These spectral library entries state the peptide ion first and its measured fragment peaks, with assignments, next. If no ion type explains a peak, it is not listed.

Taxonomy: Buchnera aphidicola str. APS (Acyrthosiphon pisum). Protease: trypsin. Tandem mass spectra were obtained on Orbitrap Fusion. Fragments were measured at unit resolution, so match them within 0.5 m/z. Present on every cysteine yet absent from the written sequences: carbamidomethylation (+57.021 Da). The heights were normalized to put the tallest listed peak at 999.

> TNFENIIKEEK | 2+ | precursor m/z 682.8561
120.12	434	imm. F
129.12	706	y1-H2O
147.13	510	y1
199.14	337	b2-NH3
216.13	999	b2
276.26	251	y2
363.24	296	b3
387.23	274	y3-H2O
405.22	219	y3
501.78	129	y8++
533.27	502	y4
534.23	206	y4 isotope
575.26	374	y9++
632.35	170	y10++
646.43	512	y5
719.52	163	b6
759.42	231	y6
873.55	503	y7
874.57	184	y7 isotope
1002.62	466	y8
1003.61	202	y8 isotope
1149.70	458	y9
1150.72	154	y9 isotope
Probability correct: 99%

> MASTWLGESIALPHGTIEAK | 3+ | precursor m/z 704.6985
129.22	428	y1-H2O
147.14	274	y1
159.07	557	imm. W
175.12	535	a2
185.13	300	b2-H2O
201.15	194	y2-NH3
203.11	215	b2
426.86	191	y8++
618.49	240	y6
712.20	496	y14++
852.52	999	y8
853.50	324	y8 isotope
861.79	304	y16++
1036.60	437	y10
Probability correct: 99%